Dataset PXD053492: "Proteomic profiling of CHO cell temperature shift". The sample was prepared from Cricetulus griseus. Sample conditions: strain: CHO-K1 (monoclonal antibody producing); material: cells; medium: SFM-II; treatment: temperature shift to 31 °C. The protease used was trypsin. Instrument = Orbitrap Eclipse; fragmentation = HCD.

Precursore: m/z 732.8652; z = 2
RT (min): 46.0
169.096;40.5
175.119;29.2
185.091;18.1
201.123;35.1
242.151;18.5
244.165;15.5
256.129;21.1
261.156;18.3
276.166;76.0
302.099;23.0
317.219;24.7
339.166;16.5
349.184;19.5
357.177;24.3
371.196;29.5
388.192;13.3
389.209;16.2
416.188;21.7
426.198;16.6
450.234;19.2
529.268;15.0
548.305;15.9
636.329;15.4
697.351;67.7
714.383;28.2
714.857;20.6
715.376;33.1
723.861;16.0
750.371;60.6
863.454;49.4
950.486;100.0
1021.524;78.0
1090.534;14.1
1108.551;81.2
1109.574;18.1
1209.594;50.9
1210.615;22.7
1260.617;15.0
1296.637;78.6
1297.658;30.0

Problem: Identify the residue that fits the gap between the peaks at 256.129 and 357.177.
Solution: A difference of 101.048 is observed; it matches threonine (T), residue mass 101.048.

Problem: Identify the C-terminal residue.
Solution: Arginine, i.e. R.

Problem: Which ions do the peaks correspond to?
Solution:
* 175.119 = y1
* 349.184 = y3
* 450.234 = y4
* 636.329 = y6
* 750.371 = y7
* 863.454 = y8
* 950.486 = y9
* 1021.524 = y10
* 1108.551 = y11
* 1209.594 = y12
* 1296.637 = y13
* 697.351 = y14²⁺
* 169.096 = b2
* 256.129 = b3
* 357.177 = b4
* 1090.534 = y11-H2O
* 339.166 = b4-H2O
* 426.198 = b5-H2O
* 723.861 = p-H2O²⁺
* 185.091 = internal PS
* 201.123 = internal SL

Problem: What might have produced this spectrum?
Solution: {"APSTSASLNSVTSSR": "high, 99%"}

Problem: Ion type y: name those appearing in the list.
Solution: y1, y3, y4, y6, y7, y8, y9, y10, y11, y12, y13 and y14.